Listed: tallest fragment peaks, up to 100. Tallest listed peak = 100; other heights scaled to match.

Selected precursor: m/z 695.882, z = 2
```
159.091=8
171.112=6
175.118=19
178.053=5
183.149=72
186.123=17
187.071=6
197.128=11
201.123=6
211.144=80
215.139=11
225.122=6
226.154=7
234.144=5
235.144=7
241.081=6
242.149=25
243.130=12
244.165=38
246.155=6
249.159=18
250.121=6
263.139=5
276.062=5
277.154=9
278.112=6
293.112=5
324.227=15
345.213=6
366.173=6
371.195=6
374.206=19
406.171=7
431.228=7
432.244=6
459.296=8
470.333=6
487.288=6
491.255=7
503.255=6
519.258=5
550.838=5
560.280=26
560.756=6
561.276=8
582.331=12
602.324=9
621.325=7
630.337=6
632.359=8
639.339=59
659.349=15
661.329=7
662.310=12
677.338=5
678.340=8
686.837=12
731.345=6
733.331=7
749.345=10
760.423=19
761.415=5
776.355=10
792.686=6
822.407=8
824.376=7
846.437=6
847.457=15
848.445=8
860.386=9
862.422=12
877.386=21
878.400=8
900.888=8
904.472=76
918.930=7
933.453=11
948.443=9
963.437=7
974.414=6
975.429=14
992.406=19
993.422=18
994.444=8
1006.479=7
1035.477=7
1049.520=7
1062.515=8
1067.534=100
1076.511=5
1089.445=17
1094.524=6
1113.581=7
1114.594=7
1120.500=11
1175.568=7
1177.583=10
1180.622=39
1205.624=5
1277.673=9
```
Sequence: IPLYGSGASLSTPK (prob. 99%)
Modifications: none
Chemical formula: C63H103N15O20
Monoisotopic mass: 1389.7504 Da
Bond coverage: 11 of 13
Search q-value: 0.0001
Neutral mass: 1389.749 Da
Residues the ladder does not order: G7-A8, P13-K14
What each peak is:
- 183.149: a2
- 201.123: internal-SL
- 211.144: b2
- 226.154: y2-H2O
- 244.165: y2
- 249.159: internal-LY-CO
- 277.154: internal-LY
- 324.227: b3
- 345.213: y3
- 374.206: internal-PLY
- 431.228: internal-PLYG
- 432.244: y4
- 459.296: a4
- 487.288: b4
- 630.337: y13-H2O 2+
- 632.359: y6
- 639.339: y13 2+
- 760.423: y8
- 846.437: b9
- 847.457: y9
- 904.472: y10
- 1049.520: y11-H2O
- 1067.534: y11
- 1180.622: y12
- 1277.673: y13

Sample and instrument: Source species: Nicotiana benthamiana. Recorded for this sample: material: leaf; treatment: biotin labelling; extract: streptavidin enrichment of biotinylated proteins. The protease used was trypsin. Fragmentation was carried out by HCD, with Q Exactive as the instrument.